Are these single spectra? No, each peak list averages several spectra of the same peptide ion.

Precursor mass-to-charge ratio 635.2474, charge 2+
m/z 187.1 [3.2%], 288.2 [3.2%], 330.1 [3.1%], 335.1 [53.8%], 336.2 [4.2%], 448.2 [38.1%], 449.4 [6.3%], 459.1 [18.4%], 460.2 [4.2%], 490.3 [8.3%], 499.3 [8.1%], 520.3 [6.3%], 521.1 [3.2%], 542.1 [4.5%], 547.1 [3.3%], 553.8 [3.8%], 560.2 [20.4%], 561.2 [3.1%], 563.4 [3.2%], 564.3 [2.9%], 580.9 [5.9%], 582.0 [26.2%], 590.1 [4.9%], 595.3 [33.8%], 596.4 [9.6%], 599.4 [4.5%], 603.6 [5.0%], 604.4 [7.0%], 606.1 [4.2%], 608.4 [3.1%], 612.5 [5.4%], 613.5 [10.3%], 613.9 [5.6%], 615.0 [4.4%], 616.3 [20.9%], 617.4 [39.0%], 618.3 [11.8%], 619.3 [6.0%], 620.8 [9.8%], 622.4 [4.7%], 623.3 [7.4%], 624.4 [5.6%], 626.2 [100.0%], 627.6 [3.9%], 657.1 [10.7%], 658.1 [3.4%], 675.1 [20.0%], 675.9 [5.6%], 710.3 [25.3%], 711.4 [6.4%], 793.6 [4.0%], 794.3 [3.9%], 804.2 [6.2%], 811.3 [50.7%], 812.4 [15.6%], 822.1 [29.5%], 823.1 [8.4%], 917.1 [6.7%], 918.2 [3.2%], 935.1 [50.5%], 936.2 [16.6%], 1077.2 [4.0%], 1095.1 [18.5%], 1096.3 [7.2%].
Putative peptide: C(pyrocam)EGETDFIC(cam)R - 0.99
PTMs: cyclised carbamidomethylation on C1 and carbamidomethylation on C9 | Cleavages seen: 7 of 9 | Protein's organism: Rattus norvegicus | Order not shown by the fragments: C1-E2, C9-R10
Peak labels: {"y(2)": 335.1, "y(3)": 448.2, "y(4)": 595.3, "y(5)": 710.3, "y(6)": 811.3, "y(8)(2+)": 499.3, "b(3)": 330.1, "b(4)": 459.1, "b(5)": 560.2, "b(6)": 675.1, "b(7)": 822.1, "b(8)": 935.1, "y(8)-H2O(2+)": 490.3, "b(5)-H2O": 542.1, "b(6)-H2O": 657.1, "b(7)-H2O": 804.2, "parent-H2O(2+)": 626.2, "y(3) isotope": 449.4, "b(4) isotope": 460.2, "b(5) isotope": 561.2, "y(4) isotope": 596.4, "b(6)-H2O isotope": 658.1, "b(6) isotope": 675.9, "y(5) isotope": 711.4, "y(6) isotope": 812.4, "b(7) isotope": 823.1, "b(8) isotope": 936.2}

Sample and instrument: The specimen is from Rattus norvegicus. Ion dissociation was performed by CID. Fragment tolerance: 0.5 m/z.